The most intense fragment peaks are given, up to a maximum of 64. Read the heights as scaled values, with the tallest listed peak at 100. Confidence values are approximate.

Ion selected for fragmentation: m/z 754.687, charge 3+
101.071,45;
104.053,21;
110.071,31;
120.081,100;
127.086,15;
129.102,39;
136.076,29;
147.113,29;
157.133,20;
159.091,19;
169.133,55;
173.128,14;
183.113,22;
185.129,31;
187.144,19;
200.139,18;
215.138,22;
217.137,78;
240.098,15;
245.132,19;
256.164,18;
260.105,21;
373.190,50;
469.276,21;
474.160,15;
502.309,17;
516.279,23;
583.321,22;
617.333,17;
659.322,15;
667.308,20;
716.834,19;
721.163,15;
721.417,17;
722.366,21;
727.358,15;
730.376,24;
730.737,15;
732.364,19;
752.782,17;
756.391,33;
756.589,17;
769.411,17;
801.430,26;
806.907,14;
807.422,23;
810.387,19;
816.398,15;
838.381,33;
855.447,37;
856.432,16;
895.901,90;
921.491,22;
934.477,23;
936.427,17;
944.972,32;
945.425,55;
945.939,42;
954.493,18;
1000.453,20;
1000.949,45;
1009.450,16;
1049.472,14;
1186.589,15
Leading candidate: IMQVN[Deamidated]GWDMTMVTHDQARK
Probability correct: 98%
PTMs: deamidation on N5; Elemental formula: C95H152N28O30S3; Calculated mass: 2261.0391 Da; Explained intensity: 46%; Backbone bonds with an ion: 12 of 18; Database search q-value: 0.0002; Protein: Tax1-binding protein 3 (TAX1BP3, O14907); Protein positions: 77-95; Protein's organism: Homo sapiens
Fragment ions: 895.901: y15^2+; 217.137: a2; 945.425: b8; 373.190: b3; 1000.949: y17-17^2+; 101.071: imm. Q; 129.102: y1-18; 855.447: y7; 838.381: y14^2+; 110.071: imm. H; 147.113: y1; 104.053: imm. M; 1000.453: y17-18^2+; 159.091: imm. W; 716.834: y12^2+; 245.132: b2; 954.493: y8; 936.427: y16-18^2+; 502.309: y4; 617.333: y5; 1009.450: y17^2+; 1186.589: y10; 474.160: int N[Deamidated]GWD; 659.322: y11^2+; 1049.472: b18-18^2+

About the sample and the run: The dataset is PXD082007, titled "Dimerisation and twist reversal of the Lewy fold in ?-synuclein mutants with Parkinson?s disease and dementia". The analysed material came from Homo sapiens. Experimental condition: material: brain; extract: sarkosyl-insoluble fraction; clinical group: Parkinson's disease; method: label-free LC-MS/MS, Q Exactive Plus. Proteins were subjected to digestion with trypsin. How were the ions fragmented? By HCD.